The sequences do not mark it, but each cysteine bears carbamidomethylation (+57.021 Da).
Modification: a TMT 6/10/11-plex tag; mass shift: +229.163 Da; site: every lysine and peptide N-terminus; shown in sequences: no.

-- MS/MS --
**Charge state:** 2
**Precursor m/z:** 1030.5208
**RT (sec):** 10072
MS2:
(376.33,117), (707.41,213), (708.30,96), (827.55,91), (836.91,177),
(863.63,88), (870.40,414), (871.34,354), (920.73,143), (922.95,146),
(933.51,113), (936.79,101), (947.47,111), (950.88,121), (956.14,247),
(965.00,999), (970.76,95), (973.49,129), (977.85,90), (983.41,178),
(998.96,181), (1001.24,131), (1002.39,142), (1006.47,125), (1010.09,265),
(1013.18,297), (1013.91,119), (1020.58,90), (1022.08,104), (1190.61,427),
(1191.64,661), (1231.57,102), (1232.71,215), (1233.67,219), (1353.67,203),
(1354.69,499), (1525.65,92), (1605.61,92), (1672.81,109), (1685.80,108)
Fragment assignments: 707.41 y7+, 870.40 y8+ +Y, 983.41 y9+ +I, 933.51 b7+, 1020.58 b8+ +S, 1190.61 b10+ +GI, 1353.67 b11+ +Y, 1002.39 b8-H2O+, 708.30 y7+ isotope
Assignment: IIMTSSASGIYGNFGQAN (90%)
Modifications: only the fixed ones
Molecular formula: C87[13C]4H143N22[15N]O29S
Calculated monoisotopic mass: 2059.0247 Da
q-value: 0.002
Source protein: Peroxisomal multifunctional enzyme type 2 (HSD17B4, P51659)
Position in protein: 146-163
Protein's organism: Homo sapiens
Neutral mass: 2059.027 Da
Specificity: one end was not made by the enzyme
Order not fixed by the main ion series: I1-A7, G12-N18

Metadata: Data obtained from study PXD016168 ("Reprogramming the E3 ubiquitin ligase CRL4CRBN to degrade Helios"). The sample material stems from Homo sapiens. The sample: run type: fraction series; strain: Jurkat; material: cells; health: T-cell acute lymphoblastic leukemia cell line; time: 4 hours; tmt channels: vehicle (DMSO) x3, ALV1 1 µM, ALV2 1 µM; fraction: 3. Digested with trypsin. The peptide ions were fragmented by CID; the mass spectrometer was Orbitrap Fusion Lumos. Fragment masses are of low resolution, good to about 0.5 m/z.